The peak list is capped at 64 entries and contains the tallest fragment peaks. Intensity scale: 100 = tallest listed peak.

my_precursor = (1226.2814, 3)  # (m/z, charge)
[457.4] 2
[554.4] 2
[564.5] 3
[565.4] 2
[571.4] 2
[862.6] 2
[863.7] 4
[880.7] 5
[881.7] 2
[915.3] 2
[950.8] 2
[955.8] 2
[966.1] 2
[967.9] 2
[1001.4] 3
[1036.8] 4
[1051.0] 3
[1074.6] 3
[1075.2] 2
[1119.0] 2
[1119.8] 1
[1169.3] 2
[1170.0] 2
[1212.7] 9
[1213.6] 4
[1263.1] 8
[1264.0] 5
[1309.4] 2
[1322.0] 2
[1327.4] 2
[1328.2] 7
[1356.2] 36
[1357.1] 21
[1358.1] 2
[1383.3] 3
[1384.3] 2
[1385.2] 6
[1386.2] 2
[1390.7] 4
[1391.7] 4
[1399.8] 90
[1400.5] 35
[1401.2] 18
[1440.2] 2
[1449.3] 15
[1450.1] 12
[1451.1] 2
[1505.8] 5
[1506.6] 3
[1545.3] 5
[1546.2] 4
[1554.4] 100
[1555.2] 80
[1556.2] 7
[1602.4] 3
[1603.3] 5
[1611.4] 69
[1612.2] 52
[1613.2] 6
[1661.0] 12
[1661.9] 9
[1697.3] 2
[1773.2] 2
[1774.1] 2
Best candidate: TANAVNPLVSGETPLLVLDVW[+31.9898]EHAYYLDFQNR - less likely, 30%
Observed mass: 3675.822 Da
Ion assignments:
[457.4] 2 n/a
[554.4] 2 n/a
[564.5] 3 y4
[565.4] 2 n/a
[571.4] 2 n/a
[862.6] 2 n/a
[863.7] 4 n/a
[880.7] 5 b9
[881.7] 2 b9 M+1
[915.3] 2 n/a
[950.8] 2 n/a
[955.8] 2 n/a
[966.1] 2 n/a
[967.9] 2 n/a
[1001.4] 3 n/a
[1036.8] 4 n/a
[1051.0] 3 y16 2+
[1074.6] 3 n/a
[1075.2] 2 n/a
[1119.0] 2 n/a
[1119.8] 1 n/a
[1169.3] 2 n/a
[1170.0] 2 n/a
[1212.7] 9 n/a
[1213.6] 4 n/a
[1263.1] 8 y20 2+
[1264.0] 5 n/a
[1309.4] 2 n/a
[1322.0] 2 n/a
[1327.4] 2 n/a
[1328.2] 7 n/a
[1356.2] 36 n/a
[1357.1] 21 n/a
[1358.1] 2 n/a
[1383.3] 3 n/a
[1384.3] 2 n/a
[1385.2] 6 n/a
[1386.2] 2 n/a
[1390.7] 4 n/a
[1391.7] 4 n/a
[1399.8] 90 n/a
[1400.5] 35 n/a
[1401.2] 18 n/a
[1440.2] 2 n/a
[1449.3] 15 n/a
[1450.1] 12 n/a
[1451.1] 2 n/a
[1505.8] 5 n/a
[1506.6] 3 n/a
[1545.3] 5 n/a
[1546.2] 4 n/a
[1554.4] 100 n/a
[1555.2] 80 n/a
[1556.2] 7 n/a
[1602.4] 3 n/a
[1603.3] 5 n/a
[1611.4] 69 n/a
[1612.2] 52 n/a
[1613.2] 6 n/a
[1661.0] 12 n/a
[1661.9] 9 n/a
[1697.3] 2 n/a
[1773.2] 2 n/a
[1774.1] 2 n/a

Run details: Sample organism: Selaginella moellendorffii. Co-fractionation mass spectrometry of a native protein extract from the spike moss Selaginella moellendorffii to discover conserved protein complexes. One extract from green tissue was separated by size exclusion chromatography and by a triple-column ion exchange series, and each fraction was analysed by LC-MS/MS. Conditions of this sample: run type: fraction series; material: green tissue; extract: native protein extract, size exclusion chromatography; fraction: SEC fraction 26. Proteins were digested with trypsin. MS used: Orbitrap Fusion Lumos. Fragment tolerance: 0.5 m/z.